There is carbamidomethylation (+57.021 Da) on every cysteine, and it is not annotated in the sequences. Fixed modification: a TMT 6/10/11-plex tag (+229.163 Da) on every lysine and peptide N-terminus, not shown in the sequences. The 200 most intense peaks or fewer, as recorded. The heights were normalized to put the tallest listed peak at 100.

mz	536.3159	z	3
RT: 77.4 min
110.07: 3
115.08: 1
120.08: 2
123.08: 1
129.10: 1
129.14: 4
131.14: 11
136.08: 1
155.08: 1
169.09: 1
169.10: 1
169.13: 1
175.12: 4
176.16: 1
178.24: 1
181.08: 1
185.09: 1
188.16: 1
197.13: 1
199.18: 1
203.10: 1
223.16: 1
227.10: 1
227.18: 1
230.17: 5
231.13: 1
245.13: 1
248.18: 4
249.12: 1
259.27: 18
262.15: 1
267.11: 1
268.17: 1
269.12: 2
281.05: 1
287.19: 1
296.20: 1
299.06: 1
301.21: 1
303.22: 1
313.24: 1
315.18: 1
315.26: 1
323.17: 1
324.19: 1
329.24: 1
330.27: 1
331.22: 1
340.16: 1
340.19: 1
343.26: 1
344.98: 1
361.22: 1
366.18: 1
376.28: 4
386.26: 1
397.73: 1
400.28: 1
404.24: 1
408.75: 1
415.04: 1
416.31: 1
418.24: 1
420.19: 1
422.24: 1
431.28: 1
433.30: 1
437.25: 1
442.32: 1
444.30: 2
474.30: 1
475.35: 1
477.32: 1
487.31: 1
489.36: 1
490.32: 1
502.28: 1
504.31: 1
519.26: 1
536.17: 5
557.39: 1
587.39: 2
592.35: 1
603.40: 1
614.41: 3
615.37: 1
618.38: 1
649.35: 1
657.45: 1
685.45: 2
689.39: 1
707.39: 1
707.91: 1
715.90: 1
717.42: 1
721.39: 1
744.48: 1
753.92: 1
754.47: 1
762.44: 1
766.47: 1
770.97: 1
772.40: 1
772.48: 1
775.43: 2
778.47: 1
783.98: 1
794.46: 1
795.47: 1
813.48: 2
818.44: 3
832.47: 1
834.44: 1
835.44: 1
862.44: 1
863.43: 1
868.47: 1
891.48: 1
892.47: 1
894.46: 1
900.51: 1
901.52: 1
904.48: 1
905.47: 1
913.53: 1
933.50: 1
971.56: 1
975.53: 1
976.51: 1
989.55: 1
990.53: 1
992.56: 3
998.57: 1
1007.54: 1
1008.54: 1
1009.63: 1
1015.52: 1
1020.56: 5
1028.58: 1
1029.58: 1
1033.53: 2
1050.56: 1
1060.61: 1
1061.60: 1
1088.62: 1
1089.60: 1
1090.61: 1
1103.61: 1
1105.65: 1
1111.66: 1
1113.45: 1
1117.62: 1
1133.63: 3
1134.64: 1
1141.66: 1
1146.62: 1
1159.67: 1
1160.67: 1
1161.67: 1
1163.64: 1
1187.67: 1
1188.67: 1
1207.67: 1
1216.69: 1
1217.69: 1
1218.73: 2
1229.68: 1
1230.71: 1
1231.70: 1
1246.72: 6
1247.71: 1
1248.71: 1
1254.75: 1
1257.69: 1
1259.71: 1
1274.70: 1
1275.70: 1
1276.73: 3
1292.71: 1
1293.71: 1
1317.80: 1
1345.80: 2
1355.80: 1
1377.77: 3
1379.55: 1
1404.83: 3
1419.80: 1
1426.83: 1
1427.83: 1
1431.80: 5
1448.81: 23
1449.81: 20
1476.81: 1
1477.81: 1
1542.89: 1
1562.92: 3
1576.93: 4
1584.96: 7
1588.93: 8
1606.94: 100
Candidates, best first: {"TLLGASPELLVSR + a sodium ion in place of a proton (+21.982 Da) (site open)": "90%"}
Source protein: Isochorismate synthase DhbC (dhbC, P45744)
Location: 194-206
Species: Bacillus subtilis
Neutral mass: 1605.926 Da
Assignments:
- 1606.94: precursor
- 131.14: reporter
- 1246.72: b10
- 230.17: whole tag
- 1020.56: b8
- 129.14: reporter
- 175.12: y1
- 1276.73: y12
- 1133.63: b9
- 992.56: a8
- 614.41: b4
- 818.44: y7-NH3
- 587.39: y5
- 444.30: b2
- 685.45: b5
- 1218.73: a10
- 1345.80: b11
- 1033.53: y10-NH3
- 557.39: b3
- 1163.64: y11
- 1105.65: a9
- 772.48: b6
- 331.22: b1
- 1146.62: y11-NH3
- 474.30: y4
- 1050.56: y10
- 1317.80: a11
- 905.47: y8-NH3
- 976.51: y9-NH3
- 245.13: y2-NH3
- 262.15: y2
- 721.39: y6-NH3
- 303.22: a1
- 418.24: y7(2+)
- 657.45: a5
- 416.31: a2
- 744.48: a6
- 361.22: y3
- 975.53: y9-H2O
- 754.47: b6-H2O
- 904.48: y8-H2O
- 1259.71: y12-NH3
- 1134.64: b9 iso1
- 1247.71: b10 iso1

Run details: Sample species: Bacillus subtilis PY79. Sample conditions: strain: PY79; material: mature spores; extract: high pH reversed-phase peptide fraction; fraction: 6. The peptides come from proteins digested with trypsin. The experiment used Orbitrap Fusion as its mass spectrometer.